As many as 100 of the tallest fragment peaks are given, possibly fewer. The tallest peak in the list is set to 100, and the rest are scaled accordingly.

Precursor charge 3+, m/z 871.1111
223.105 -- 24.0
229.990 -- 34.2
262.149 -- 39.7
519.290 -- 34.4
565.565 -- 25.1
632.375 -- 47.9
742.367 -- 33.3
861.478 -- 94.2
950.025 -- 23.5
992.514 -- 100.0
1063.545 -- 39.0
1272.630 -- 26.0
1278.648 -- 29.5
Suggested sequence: ISAQDQVLSEVYSQAMTQLSAVSR, 0.90
Mods: none | Elemental formula: C110H183N31O40S | Precursor error: +5.9 ppm | Matched intensity: 76% | Bonds covered: 8 of 23 | Protein: Putative vacuolar atp synthase subunit e (TGGT1_305290, S7UI40) | Order taken from the database: I1-V7, L8-Y12, S13-Q14, T17-Q18, S20-V22, S23-R24
Fragment ions: {"y9+": 992.514, "y8+": 861.478, "y6+": 632.375, "y2+": 262.149, "y10+": 1063.545, "y5+": 519.290, "b7+": 742.367, "y12+": 1278.648}

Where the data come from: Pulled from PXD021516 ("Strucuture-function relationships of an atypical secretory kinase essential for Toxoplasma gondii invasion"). The sample under study is from Toxoplasma gondii GT1. The peptides result from digestion with trypsin. The instrument used was Q Exactive Plus.